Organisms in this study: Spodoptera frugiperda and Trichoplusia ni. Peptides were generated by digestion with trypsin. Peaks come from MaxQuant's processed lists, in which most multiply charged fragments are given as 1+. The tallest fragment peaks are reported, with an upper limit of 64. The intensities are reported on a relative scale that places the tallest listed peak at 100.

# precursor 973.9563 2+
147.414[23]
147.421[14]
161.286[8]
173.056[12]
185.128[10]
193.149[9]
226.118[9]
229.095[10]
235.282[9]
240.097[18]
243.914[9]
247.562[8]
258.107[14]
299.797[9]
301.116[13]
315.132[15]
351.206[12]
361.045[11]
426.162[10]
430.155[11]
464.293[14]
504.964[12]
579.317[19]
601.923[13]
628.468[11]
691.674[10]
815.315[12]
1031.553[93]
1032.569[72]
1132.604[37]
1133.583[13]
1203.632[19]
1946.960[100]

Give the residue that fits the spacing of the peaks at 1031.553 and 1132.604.
The residue mass of threonine (T) is 101.048, which matches the gap of 101.051.

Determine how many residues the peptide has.
Peptide length = 17 residues.

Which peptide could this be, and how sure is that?
(carb)-EQEGEQATPQNLDLGFK
Match probability: 85%
Lower-ranked matches: -

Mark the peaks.
* 173.056 = b1
* 301.116 = b2
* 315.132 = internal QEG
* 351.206 = y3
* 430.155 = b3
* 464.293 = y4
* 579.317 = y5
* 815.315 = b7
* 1031.553 = y9
* 1132.604 = y10
* 1203.632 = y11

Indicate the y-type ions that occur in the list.
y3, y4, y5, y9, y10 and y11.

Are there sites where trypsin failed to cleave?
None present.